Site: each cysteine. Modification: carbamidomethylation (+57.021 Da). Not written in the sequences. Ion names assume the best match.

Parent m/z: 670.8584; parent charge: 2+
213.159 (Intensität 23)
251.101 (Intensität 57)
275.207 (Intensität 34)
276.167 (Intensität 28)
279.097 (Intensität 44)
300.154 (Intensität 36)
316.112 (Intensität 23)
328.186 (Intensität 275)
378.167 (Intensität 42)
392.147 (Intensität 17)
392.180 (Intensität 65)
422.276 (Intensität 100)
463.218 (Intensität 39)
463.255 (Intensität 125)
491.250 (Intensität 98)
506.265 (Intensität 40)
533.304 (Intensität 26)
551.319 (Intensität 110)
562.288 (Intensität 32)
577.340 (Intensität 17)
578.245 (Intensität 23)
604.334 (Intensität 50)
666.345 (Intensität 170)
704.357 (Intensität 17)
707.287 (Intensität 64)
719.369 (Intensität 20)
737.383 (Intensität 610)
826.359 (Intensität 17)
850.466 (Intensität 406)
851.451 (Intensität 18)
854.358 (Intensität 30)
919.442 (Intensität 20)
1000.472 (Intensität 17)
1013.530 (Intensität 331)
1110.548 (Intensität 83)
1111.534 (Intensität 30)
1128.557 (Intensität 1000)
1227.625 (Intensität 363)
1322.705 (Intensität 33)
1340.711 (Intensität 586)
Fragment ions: 213.159 b2, 251.101 internal DY-CO, 275.207 y2, 279.097 internal DY, 300.154 internal LAD, 316.112 internal ADE, 328.186 b3, 378.167 internal VDY, 392.147 internal DEF, 392.180 internal DYL, 422.276 y3, 463.218 internal DYLA, 463.255 a4, 491.250 b4, 533.304 y4-H2O, 551.319 y4, 604.334 b5, 666.345 y5, 719.369 y6-H2O, 737.383 y6, 850.466 y7, 919.442 b8, 1013.530 y8, 1110.548 y9-H2O, 1111.534 y9-NH3, 1128.557 y9, 1227.625 y10, 1340.711 precursor
Rank 1: IVDYLADEFKK, 99%
Modified residues: none
Chemical formula: C63H97N13O19
Error: -0.1 ppm
Matched intensity: 93%
Cleavages seen: 9 of 10
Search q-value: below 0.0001
Protein match: Chaperone protein DnaK (dnaK, P20442)
Position in protein: 231-241
Observed mass: 1339.702 Da
Stretches of unproven order: none

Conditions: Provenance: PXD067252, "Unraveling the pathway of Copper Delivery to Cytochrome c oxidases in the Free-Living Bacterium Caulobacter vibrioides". This one is from Caulobacter vibrioides NA1000. The sample was digested using trypsin. Instrument used: timsTOF Pro.